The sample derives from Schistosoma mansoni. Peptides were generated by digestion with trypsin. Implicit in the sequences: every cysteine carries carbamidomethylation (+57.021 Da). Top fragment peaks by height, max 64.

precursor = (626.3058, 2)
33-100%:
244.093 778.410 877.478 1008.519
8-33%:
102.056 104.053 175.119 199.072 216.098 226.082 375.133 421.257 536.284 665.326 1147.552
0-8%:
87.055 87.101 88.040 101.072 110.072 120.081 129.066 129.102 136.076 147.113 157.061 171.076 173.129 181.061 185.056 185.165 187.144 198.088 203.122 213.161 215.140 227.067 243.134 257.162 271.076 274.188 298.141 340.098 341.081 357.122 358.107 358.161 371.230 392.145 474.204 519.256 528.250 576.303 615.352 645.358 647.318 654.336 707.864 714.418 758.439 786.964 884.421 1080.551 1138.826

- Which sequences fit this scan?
  1. NEMVLEDFVR | confident, 99%

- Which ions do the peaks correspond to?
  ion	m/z
y6	778.410
y8	1008.519
y7	877.478
b2	244.093
y3	421.257
y5	665.326
b3	375.133
a2	216.098
y4	536.284
y1	175.119
imm M	104.053
imm E	102.056
b2-H2O	226.082
a1	87.055
imm D	88.040
b3-NH3	358.107
internal LED	358.161
imm F	120.081
b4	474.204
internal LE	243.134
b3-H2O	357.122
internal VL-CO	185.165
y2	274.188
internal EDF	392.145
internal LE-CO	215.140
y4-NH3	519.256
b2-NH3	227.067
y2-NH3	257.162
y5-H2O	647.318
internal VL	213.161

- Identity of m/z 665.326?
  m/z: 665.326 | Ion: y5 | Description: the last 5 residues (EDFVR), charge 1+

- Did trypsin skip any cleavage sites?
  The peptide contains none.

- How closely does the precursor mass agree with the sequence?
  Calculated m/z: 626.3055; error: +0.4 ppm.

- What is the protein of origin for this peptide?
  Elongation factor Ts, mitochondrial (G4V8Y1), residues 290 to 299.